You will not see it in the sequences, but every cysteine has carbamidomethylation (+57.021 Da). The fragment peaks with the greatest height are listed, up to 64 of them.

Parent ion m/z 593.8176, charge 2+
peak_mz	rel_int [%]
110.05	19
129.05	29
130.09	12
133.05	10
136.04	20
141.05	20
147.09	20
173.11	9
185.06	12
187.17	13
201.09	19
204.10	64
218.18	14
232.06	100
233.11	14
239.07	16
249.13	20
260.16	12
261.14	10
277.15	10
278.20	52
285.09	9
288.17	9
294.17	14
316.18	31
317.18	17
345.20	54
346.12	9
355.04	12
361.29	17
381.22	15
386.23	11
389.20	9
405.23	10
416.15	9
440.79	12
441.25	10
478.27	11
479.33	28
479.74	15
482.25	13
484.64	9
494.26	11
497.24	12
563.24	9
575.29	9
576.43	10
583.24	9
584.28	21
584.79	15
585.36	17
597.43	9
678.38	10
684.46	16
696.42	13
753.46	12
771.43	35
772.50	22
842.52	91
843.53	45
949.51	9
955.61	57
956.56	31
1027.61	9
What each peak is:
y1: 147.09
y2: 260.16
y3: 361.29
y5: 597.43
y6: 684.46
y7: 771.43
y7^2+: 386.23
y8: 842.52
y9: 955.61
b2: 232.06
b3: 345.20
b4: 416.15
y7-H2O: 753.46
a1: 133.05
a2: 204.10
prec-H2O^2+: 584.79
immonium H: 110.05
y7 isotope: 772.50
y8 isotope: 843.53
y9 isotope: 956.56
Sequence: CAIASSHVTIK
Estimated probability: 99%
Calculated monoisotopic mass: 1185.6176 Da; Error: +2.6 ppm; Bonds covered: 8 of 10; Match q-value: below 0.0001; Protein: Proteinase inhibitor I1 Kazal (Nmar_1015, A9A3H9); Measured neutral mass: 1185.621 Da; Stretches of unproven order: C1-A2, H7-V8

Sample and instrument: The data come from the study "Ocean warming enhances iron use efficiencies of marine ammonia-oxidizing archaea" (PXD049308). The sample was prepared from Nitrosopumilus maritimus SCM1. Conditions of this sample: strain: SCM1; material: whole cells; medium: trace metal clean medium with 1 mM ammonia. The digesting enzyme was trypsin. The instrument was Orbitrap Fusion. Low-resolution MS/MS; allow 0.5 m/z on fragment masses.